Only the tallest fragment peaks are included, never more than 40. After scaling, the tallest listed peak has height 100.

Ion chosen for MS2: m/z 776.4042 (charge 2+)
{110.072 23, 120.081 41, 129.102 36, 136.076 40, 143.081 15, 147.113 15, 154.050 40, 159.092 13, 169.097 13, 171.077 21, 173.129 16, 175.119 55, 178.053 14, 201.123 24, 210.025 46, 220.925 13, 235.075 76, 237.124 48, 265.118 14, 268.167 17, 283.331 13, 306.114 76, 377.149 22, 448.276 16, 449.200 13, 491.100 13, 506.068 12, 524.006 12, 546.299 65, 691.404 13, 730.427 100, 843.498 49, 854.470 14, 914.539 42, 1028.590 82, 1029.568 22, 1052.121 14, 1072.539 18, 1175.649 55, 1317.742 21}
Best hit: SM(+15.99)AAFNAIAIGVGSAR
Chance of being right: 0.99
Modifications: oxidation on M2
Calculated mass: 1550.7875 Da
Precursor error: +4.1 ppm
Backbone bonds with an ion: 9 of 15
Precursor neutral mass: 1550.794 Da
Peak annotations: 175.119 is y1 | 546.299 is y6 | 730.427 is y8 | 843.498 is y9 | 914.539 is y10 | 1028.590 is y11 | 1175.649 is y12 | 1317.742 is y14 | 235.075 is b2 | 306.114 is b3 | 377.149 is b4 | 171.077 is b2-CH4SO | 143.081 is int AA | 120.081 is imm(F)

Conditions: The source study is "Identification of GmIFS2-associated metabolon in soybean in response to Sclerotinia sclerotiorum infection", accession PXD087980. The specimen is from Glycine max. Conditions of this sample: strain: Williams 82; material: stem; genotype: GmIFS2-YFP transgenic; treatment: Sclerotinia sclerotiorum infection; extract: anti-GFP co-immunoprecipitation. The enzyme used for digestion was trypsin. The measurements were made on Q Exactive.